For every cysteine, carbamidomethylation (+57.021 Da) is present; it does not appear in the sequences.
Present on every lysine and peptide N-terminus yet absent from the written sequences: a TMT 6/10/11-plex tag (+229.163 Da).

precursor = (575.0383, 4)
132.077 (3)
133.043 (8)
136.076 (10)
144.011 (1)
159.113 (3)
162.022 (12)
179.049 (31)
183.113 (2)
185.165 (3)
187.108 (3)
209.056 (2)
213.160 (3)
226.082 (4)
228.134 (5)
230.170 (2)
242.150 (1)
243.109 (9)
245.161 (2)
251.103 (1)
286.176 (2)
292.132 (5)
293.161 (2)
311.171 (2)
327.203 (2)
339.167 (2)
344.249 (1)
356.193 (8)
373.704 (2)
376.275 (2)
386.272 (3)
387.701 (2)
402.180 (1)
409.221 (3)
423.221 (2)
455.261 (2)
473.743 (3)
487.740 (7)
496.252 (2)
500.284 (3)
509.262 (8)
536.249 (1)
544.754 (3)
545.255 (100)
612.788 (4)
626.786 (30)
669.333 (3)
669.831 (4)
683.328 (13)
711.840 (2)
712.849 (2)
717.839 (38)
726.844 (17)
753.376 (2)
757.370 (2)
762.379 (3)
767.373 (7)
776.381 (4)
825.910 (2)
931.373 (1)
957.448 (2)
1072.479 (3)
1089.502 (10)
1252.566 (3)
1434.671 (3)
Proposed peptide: RMPCAEDYLSVVLNQLC
Match probability: 99%
Could also be: -
Modified residues: only the fixed ones | Molecular formula: C95[13C]4H162N25[15N]O30S3 | Precursor mass error: +1.0 ppm | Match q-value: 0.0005 | From protein: Albumin (ALB, P02768) | Residues: 469-485 | Organism: Homo sapiens
Peak annotations:
133.04,Imm-C(cam)
136.08,Imm-Y
159.11,internal-SV-CO
179.05,y(1)
185.17,internal-VL-CO
187.11,internal-SV
213.16,internal-VL
228.13,internal-LN
230.17,tag ion
242.15,internal-QL
243.11,internal-NQ
286.18,internal-SVV
292.13,y(2)
327.20,internal-VLN
356.19,internal-LNQ
386.27,b(1)
387.70,b(4) 2+
402.18,y(3)-H2O
423.22,b(5) 2+
455.26,internal-VLNQ
487.74,b(6) 2+
500.28,b(2)-NH3
536.25,b(7)-H2O 2+
545.26,b(7) 2+
626.79,b(8) 2+
683.33,b(9) 2+
717.84,b(10)-H2O 2+
726.84,b(10) 2+
757.37,b(4)-NH3
767.37,b(11)-H2O 2+
776.38,b(11) 2+
825.91,b(12) 2+
957.45,b(6)-NH3
1072.48,b(7)-NH3
1089.50,b(7)
1252.57,b(8)
1434.67,b(10)-H2O

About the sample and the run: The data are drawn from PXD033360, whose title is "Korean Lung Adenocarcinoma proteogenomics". Organism(s): Homo sapiens. Digested with trypsin. Tandem mass spectra were obtained on Q Exactive by means of HCD fragmentation.